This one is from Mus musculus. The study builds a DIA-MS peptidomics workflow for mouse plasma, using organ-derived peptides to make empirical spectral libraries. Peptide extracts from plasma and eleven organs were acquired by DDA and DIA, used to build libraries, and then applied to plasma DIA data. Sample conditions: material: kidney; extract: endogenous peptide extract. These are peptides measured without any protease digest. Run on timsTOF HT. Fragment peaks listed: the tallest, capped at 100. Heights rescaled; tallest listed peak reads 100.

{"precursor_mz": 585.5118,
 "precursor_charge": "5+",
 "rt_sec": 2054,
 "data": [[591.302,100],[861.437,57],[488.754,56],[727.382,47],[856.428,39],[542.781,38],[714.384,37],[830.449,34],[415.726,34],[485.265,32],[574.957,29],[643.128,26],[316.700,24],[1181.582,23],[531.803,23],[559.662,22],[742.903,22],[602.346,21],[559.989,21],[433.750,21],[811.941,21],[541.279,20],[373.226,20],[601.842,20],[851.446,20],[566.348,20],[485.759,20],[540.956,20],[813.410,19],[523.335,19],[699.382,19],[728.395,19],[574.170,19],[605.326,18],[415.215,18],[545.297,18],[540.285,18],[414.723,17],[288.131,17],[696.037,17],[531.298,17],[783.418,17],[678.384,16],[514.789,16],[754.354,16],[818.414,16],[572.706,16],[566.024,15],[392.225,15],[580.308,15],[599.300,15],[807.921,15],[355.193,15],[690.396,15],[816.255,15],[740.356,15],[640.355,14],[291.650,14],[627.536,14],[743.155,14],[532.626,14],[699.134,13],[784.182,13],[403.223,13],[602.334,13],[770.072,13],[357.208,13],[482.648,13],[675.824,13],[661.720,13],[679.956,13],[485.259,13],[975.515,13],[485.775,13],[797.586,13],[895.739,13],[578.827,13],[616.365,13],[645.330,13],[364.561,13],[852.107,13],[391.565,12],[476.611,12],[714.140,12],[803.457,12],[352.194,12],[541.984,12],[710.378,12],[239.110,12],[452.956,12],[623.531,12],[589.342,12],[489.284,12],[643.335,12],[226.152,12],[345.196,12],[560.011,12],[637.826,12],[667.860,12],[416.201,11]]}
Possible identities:
1. MKIDIHTHILPKEWPDLEKRFGYG | high, 90%
PTMs: none
Elemental formula: C136H207N35O35S
Calculated mass: 2922.5215 Da
Mass error: +0.4 ppm
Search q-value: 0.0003
Protein match: 2-amino-3-carboxymuconate-6-semialdehyde decarboxylase (Acmsd, Q8R519)
Residues: 1-24
Species: Mus musculus
Residues the ladder does not order: M1-I3, D4-H8, P11-K12, E13-W14, R20-G24
Identified fragments: {"y5+": 599.300, "y6+": 727.382, "y7+": 856.428, "y8++": 485.259, "y9++": 542.781, "y10+": 1181.582, "y10++": 591.302, "y14++": 861.437, "b3+": 373.226, "b8++": 488.754, "b9++": 545.297, "b10++": 601.842, "b12+++": 476.611, "y11-NH3++": 675.824, "y12-NH3++": 740.356, "int PKEW": 541.279, "b10++ 13C": 602.346}